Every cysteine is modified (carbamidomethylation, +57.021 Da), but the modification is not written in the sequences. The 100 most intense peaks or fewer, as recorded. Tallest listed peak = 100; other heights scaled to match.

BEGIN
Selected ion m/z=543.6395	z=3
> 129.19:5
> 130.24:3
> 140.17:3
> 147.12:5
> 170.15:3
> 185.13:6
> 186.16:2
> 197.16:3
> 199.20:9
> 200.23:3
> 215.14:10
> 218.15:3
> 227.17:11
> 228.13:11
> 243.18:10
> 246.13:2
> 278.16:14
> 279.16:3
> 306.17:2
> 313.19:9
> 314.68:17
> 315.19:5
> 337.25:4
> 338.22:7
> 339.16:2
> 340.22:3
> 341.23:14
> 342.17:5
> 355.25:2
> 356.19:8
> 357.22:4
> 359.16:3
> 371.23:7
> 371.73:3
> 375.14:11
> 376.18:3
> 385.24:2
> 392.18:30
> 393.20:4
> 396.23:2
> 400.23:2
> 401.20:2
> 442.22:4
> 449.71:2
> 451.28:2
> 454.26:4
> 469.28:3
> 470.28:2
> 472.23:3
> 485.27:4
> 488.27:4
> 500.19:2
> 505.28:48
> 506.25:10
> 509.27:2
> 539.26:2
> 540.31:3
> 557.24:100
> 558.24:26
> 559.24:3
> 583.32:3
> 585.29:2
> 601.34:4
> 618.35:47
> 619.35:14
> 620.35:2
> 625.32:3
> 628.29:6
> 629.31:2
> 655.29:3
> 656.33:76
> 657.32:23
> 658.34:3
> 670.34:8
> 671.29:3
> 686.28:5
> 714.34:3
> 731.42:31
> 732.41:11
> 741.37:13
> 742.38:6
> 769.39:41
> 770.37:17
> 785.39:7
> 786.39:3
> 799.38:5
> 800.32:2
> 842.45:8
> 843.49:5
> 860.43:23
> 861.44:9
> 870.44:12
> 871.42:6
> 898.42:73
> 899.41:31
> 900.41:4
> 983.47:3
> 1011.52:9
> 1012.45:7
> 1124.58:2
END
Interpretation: GVREDVLEILLNMK (0.99)
Modified residues: none
Chemical formula: C71H125N19O22S
Precursor mass error: -0.0 ppm
Explained intensity: 65%
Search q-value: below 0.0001
Protein: DNA-directed RNA polymerase subunit alpha (rpoA, Q110D1)
Residues: 70-83
Taxon: Trichodesmium erythraeum
Fragment matches: b5 557.24, b6 656.33, b8 898.42, y4 505.28, y5 618.35, b7 769.39, b8 iso1 899.41, y6 731.42, y3 392.18, b5 iso1 558.24, b6 iso1 657.32, y7 860.43, b7 iso1 770.37, y2 278.16, y6 iso1 732.41, y3-NH3 375.14, b9 1011.52, b3 313.19, y7 iso1 861.44, b9 iso1 1012.45, y1 147.12, y3 iso1 393.20, y4-NH3 488.27, b4 442.22, y5-NH3 601.34, b10 1124.58, b8(2+) 449.71, b7(2+) 385.24

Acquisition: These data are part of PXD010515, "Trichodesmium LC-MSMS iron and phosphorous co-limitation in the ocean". The sample was sourced from Trichodesmium erythraeum IMS101. Cleavage enzyme: trypsin. Mass spectrometer: Orbitrap Fusion. Fragment masses are of low resolution, good to about 0.5 m/z.